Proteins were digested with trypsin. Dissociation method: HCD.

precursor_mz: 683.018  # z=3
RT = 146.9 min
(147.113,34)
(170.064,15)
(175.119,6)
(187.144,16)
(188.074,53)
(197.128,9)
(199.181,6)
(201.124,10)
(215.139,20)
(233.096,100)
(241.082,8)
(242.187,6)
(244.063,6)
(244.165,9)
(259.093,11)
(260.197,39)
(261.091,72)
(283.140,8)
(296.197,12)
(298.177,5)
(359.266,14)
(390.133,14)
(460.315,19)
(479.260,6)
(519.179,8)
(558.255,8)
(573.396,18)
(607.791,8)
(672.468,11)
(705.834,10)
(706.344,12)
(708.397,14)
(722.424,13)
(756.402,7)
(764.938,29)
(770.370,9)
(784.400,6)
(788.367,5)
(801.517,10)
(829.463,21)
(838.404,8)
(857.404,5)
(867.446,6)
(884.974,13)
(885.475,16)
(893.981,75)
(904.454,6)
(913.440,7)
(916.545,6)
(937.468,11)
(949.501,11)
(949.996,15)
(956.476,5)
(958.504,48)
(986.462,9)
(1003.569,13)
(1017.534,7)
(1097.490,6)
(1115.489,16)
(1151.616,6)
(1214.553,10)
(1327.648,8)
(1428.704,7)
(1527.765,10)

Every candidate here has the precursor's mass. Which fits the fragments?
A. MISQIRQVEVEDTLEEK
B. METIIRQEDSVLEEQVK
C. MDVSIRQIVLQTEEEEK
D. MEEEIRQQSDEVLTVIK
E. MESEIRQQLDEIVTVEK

Option D: MEEEIRQQSDEVLTVIK.

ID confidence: 99%
Peak identities:
  147.113 y(1)
  187.144 internal LT-28
  197.128 internal LT-18
  201.124 internal TV
  215.139 internal LT
  233.096 a(2)
  241.082 internal EE-18
  242.187 y(2)-18
  259.093 internal EE
  260.197 y(2)
  261.091 b(2)
  359.266 y(3)
  390.133 b(3)
  460.315 y(4)
  519.179 b(4)
  573.396 y(5)
  672.468 y(6)
  708.397 y(12)^2
  764.938 y(13)^2
  788.367 b(6)
  801.517 y(7)
  829.463 y(14)^2
  884.974 y(15)-18^2
  885.475 y(15)-17^2
  893.981 y(15)^2
  916.545 y(8)
  949.501 y(16)-18^2
  949.996 y(16)-17^2
  958.504 y(16)^2
  1003.569 y(9)